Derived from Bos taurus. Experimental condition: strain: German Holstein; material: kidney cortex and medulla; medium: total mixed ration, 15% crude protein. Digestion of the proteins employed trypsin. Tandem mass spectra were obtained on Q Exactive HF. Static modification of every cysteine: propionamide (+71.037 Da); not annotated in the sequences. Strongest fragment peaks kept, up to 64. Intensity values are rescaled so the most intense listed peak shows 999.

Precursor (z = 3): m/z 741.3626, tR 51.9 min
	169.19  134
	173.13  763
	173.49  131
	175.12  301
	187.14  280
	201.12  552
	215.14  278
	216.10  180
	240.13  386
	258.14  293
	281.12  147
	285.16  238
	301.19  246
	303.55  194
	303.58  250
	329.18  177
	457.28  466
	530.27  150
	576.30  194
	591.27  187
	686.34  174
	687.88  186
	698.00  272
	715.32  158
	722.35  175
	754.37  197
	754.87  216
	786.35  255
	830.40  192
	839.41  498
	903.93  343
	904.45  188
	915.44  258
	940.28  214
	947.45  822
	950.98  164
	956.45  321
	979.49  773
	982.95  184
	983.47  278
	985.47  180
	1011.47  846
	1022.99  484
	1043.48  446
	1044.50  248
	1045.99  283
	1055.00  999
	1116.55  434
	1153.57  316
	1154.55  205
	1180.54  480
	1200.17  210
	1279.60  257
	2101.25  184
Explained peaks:
- y1 +R, 175.12
- y5, 715.32
- y6 +A, 786.35
- y8 +GL, 956.45
- y9 +S, 1043.48
- y10 +H, 1180.54
- y11 +V, 1279.60
- y13^2 +DI, 754.37
- y14^2 +K(ac), 839.41
- y15^2 +E, 903.93
- y16^2 +S, 947.45
- y18^2 +GA, 1011.47
- y19^2 +S, 1055.00
- b2 +IS, 201.12
- b3 +G, 258.14
- b4 +A, 329.18
- b8, 830.40
- y6-64, 722.35
- y9-64, 979.49
- y10-64, 1116.55
- y19-64^2, 1022.99
- y19-18^2, 1045.99
- b3-18, 240.13
- a2, 173.13
- a4, 301.19
- internal SGA, 216.10
Best candidate: ISGASEK(ac)DIVHSGLAYTM(ox)ER 0.90
Formula: C94H152N26O34S
Calculated mass: 2221.0685 Da
Mass error: -1.1 ppm
From protein: Glutamate dehydrogenase 1, mitochondrial (GLUD1, P00366)
Position in protein: 497-516
Order not fixed by the main ion series: G13-L14, Y16-E19